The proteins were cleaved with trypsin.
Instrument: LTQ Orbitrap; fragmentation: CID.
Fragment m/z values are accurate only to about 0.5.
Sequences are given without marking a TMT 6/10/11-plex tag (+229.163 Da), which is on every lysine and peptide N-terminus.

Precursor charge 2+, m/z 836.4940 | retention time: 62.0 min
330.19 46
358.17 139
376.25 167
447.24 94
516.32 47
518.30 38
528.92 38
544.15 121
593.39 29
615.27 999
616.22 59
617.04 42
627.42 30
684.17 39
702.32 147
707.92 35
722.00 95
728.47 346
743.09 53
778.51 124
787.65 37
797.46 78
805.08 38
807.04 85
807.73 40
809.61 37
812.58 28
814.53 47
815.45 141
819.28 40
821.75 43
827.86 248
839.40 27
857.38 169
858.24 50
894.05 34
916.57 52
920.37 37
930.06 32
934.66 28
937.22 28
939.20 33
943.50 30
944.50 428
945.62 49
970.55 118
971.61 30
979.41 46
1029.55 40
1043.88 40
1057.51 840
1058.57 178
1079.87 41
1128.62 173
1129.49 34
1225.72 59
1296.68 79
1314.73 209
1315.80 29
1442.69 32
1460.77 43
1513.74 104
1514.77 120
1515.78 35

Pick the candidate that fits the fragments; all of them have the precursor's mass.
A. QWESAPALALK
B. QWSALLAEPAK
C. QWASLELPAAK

Option C: QWASLELPAAK. Ion matches (b and y): 6 for A, 12 for B and 18 for C.

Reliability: 0.99
Peak assignments: a1 at 330.19, b1 at 358.17, y1 at 376.25, y2 at 447.24, a2 at 516.32, y3 at 518.30, b2 at 544.15, b3 or y4 at 615.27, b4 at 702.32, y5 at 728.47, b5-H2O at 797.46, b5 at 815.45, y6-H2O at 839.40, y6 at 857.38, y6+i at 858.24, b6 at 944.50, b6+i at 945.62, y7 at 970.55, y7+i at 971.61, a7 at 1029.55, y8 or b7 at 1057.51, y9 at 1128.62, y9+i at 1129.49, b9 at 1225.72, y10 at 1314.73, y10+i at 1315.80